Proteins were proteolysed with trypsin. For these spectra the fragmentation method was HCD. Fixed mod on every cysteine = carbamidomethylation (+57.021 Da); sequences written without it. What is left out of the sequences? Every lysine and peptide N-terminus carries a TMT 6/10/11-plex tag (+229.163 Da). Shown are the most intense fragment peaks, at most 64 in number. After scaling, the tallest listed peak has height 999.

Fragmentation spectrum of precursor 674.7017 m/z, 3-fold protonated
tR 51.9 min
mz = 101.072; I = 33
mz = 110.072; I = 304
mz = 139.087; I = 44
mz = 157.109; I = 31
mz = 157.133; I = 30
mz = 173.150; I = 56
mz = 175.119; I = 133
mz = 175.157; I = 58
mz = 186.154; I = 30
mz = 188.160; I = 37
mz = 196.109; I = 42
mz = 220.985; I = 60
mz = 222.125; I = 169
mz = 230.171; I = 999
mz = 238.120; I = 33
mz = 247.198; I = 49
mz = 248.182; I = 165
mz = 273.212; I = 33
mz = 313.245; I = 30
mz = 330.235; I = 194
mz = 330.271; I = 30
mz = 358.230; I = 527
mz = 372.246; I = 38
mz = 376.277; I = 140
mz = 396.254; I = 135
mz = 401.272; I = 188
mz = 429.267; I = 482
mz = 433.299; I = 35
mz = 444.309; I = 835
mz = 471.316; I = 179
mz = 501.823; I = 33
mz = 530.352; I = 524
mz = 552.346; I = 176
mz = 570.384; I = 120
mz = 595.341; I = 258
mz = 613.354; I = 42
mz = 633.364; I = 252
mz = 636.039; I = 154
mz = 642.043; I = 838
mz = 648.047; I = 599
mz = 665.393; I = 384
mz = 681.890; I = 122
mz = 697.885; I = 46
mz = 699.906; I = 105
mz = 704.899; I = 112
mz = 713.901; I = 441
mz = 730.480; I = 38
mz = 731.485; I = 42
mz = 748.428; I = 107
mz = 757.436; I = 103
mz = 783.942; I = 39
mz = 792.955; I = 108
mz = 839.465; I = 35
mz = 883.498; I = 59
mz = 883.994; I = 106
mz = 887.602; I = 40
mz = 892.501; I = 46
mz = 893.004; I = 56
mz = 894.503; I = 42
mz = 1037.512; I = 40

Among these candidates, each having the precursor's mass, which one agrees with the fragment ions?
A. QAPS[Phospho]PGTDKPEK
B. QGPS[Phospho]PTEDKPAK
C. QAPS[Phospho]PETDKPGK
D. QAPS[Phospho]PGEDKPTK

C fits best. Matched b and y ions per candidate: 4 for A, 2 for B, 10 for C and 4 for D.

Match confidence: 99%
Peak labels: Q immonium (101.072); cleaved tag (230.171); a1 (330.235); b1 (358.230); y1 (376.277); a2 (401.272); b2 (429.267); y2 (433.299); y4^2 (444.309); y5^2 (501.823); y3 (530.352); y6^2 (552.346); b4-H3PO4 (595.341); prec-H3PO4^3 (642.043); y8^2 (665.393); b9-H3PO4^2 (697.885); y9-H3PO4^2 (699.906); y10-H3PO4^2 (748.428); y4 (887.602); b8-H3PO4 (1037.512)